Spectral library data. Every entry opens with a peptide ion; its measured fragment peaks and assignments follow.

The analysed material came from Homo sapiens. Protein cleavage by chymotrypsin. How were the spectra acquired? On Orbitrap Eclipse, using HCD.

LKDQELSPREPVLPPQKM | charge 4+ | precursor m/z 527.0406
120.080 9
129.102 52
132.101 7
136.076 9
150.058 4 y1
156.076 9
157.133 5
166.086 9
173.128 7
181.569 7
182.081 6
185.127 4
186.123 6
187.144 61
197.128 5
201.123 9
205.097 5
215.139 19
223.107 7
226.119 14
228.134 6
229.155 4
240.134 9
242.186 10 b2
244.092 5
252.135 4 y4 2+
257.124 4
278.153 19 y2
288.203 5
300.662 39 y5 2+
319.140 5
323.172 7 int. PPQ
354.214 9 int. PQK
357.212 8 b3
373.134 6 int. DQE
451.266 12 int. PPQK
468.239 6 b4-NH3
469.278 5
495.785 5
502.790 10
503.267 44 y4
516.789 5
517.286 8
524.291 9
538.301 8
551.328 7
551.818 4
559.808 11
567.304 4
572.799 5
579.331 5
581.311 13
582.804 4
583.299 5
584.821 5
595.330 8
598.818 30 b10 2+
600.318 100 y5
603.851 13
614.316 10 b5
616.834 13
620.318 5
624.350 10
625.355 16
638.353 7
639.368 5
640.337 7
646.361 7 y11 2+
647.345 23 b11 2+
660.874 20
666.360 14
673.867 7
674.369 9
681.372 6 y12-NH3 2+
682.374 20
682.880 36
687.872 7 b12-H2O 2+
688.370 12 b12-NH3 2+
689.876 6 y12 2+
692.404 8
696.392 4
696.879 61 b12 2+
727.398 7 b6
737.421 6 y13-H2O 2+
739.422 7
739.922 8
751.445 5
753.423 12 b13 2+
754.414 6
779.442 17
781.443 6
794.454 15
852.491 4
868.465 7
892.525 6
955.449 5
1052.502 5
1123.574 9
1151.569 15
1264.651 6
Reliability: 0.99

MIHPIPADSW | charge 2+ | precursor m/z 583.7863
120.080 21
129.102 61
130.065 11
136.075 20
150.058 15
157.133 14
159.091 44 immonium W
166.086 7
169.049 13
169.097 7
182.081 10
183.149 17
185.128 39
185.164 8
186.087 15
187.071 7
187.144 7
188.070 100
191.118 7
197.128 11
205.097 51 y1
207.112 8
211.144 16
214.119 17
215.139 8
217.137 9 a2
219.113 19
228.170 14
235.110 9
239.176 8
258.124 18
260.197 21
261.091 9
266.186 19
273.135 24
282.182 9
283.213 21
284.100 7
284.126 10
284.197 22
290.150 27
292.130 28 y2
295.166 14
298.192 11
301.130 63
319.142 8
326.187 20
327.204 12
348.203 11
350.173 12
353.220 10
355.140 13
357.214 8
364.182 8 b3-H2O
371.157 11
371.210 13
372.168 86
376.199 8
382.192 65 b3
383.184 10
397.258 13
398.242 17
399.261 24
400.199 28
413.276 9
425.255 11
426.215 11
428.195 8
452.284 7
454.209 7
468.224 7
470.295 16
471.238 8
479.244 10 b4
485.254 17
499.233 7
523.305 16
539.300 19
541.284 11
555.380 19
556.328 11
557.239 12 y5-H2O
564.335 15 a5
567.295 49
575.252 12 y5
592.331 42 b5
629.348 10
631.336 7
739.386 8
743.433 9
760.422 9 b7
875.452 28 b8
879.437 25
886.477 10
887.490 16
934.493 7
944.475 13 b9-H2O
962.486 24 b9
988.541 10
1016.536 16
Reliability: 0.99

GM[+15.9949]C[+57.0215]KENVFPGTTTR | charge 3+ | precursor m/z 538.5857
120.080 27 immonium F
124.039 2
127.086 1 int. PG-CO
129.101 9
133.042 3 immonium C(cam)
136.075 1
155.081 3 int. PG
156.076 2
161.037 1
175.118 5 y1
178.052 1
181.563 3
186.123 1
188.037 2
201.105 1
201.123 2
205.063 2 b2
217.132 1
229.100 1
244.092 2 int. EN
246.126 21
247.110 4
248.121 2
259.138 1 y2-NH3
274.121 4
289.133 3 int. C[+57.0215]K
299.062 2
300.061 1
301.059 3
307.666 6 y6-H2O 2+
316.629 1
316.671 20 y6 2+
339.165 1
360.128 1 b6-NH3 2+
363.665 1
365.095 2 b3
368.641 2 b6 2+
372.178 2
377.215 1 y3
377.661 1
380.191 1
381.190 1
386.177 1
390.206 2 y7 2+
395.664 3
404.178 8
409.662 1 b7-NH3 2+
410.165 1
417.035 2
418.174 3 b7 2+
434.153 2
437.205 2
447.222 3
455.234 4
463.228 1
465.279 1
469.197 2
477.709 1
478.260 4 y4
517.280 2
520.250 4
527.329 9
529.759 1
532.219 1 int. C[+57.0215]KEN
535.196 1
535.283 19 y5
572.304 1
582.279 1
586.263 1
588.309 4
603.294 1
604.220 1 b5-H2O
614.323 4 y6-H2O
615.312 5 y6-NH3
622.235 3 b5
627.786 2
631.289 2
632.336 100 y6
641.373 5
642.376 6
670.331 4
672.277 2 b6-CH4SO
684.330 2
709.295 2
736.276 14 b6
754.320 3
771.346 8 b7-CH4SO
779.402 8 y7
785.372 2
801.402 11
802.407 25
807.346 3 a7
818.321 3 b7-NH3
824.441 1
835.343 20 b7
837.332 1
883.355 1
915.487 2
918.431 1
982.411 2 b8
Reliability: 0.99

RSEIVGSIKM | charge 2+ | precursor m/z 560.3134
120.081 7
129.102 99
129.112 2 a1
130.086 2
132.101 1
133.043 3
136.075 4
147.113 5
150.058 3 y1
155.118 1
157.096 3
157.109 2
166.086 4
171.076 2
173.128 3
181.557 4
181.577 2
182.081 1
185.092 4
187.144 2
200.140 1
201.123 2
205.097 1
215.139 1
226.119 2
228.136 1
229.117 1
233.976 1
240.133 2
242.186 6
253.119 2
256.648 1
260.197 1
261.127 7 y2-NH3
268.130 1
278.153 33 y2
293.172 2 b5 2+
307.682 1
315.203 3
321.681 2 b6 2+
332.160 1
337.105 1
350.171 9
354.130 2
356.194 2 b7-H2O 2+
358.162 1
365.200 2 b7 2+
371.136 2
372.142 2
373.184 4 b3
384.236 2
386.198 1
391.241 1 y3
398.735 2
427.210 1
456.280 1
471.209 3
478.269 2 y4
486.268 8 b4
494.793 12
512.293 6
542.303 2
542.798 1
551.306 5 p-H2O 2+
556.381 1
557.339 4 a5
583.368 5
585.335 9 b5
586.331 3
611.363 11
621.357 2
634.358 2 y6
642.358 14 b6
680.380 6
684.369 2
688.346 2
699.388 2
701.394 10 a7
711.378 15 b7-H2O
712.372 6 b7-NH3
715.406 1
720.433 2
726.385 2
729.389 57 b7
743.396 9
771.392 18
780.335 1
784.475 3
796.464 5
807.414 2
812.460 4
813.446 2
814.478 100 a8
824.464 5 b8-H2O
826.454 2
842.472 72 b8
847.370 2
859.500 4
955.473 2
970.563 5 b9
Reliability: 0.99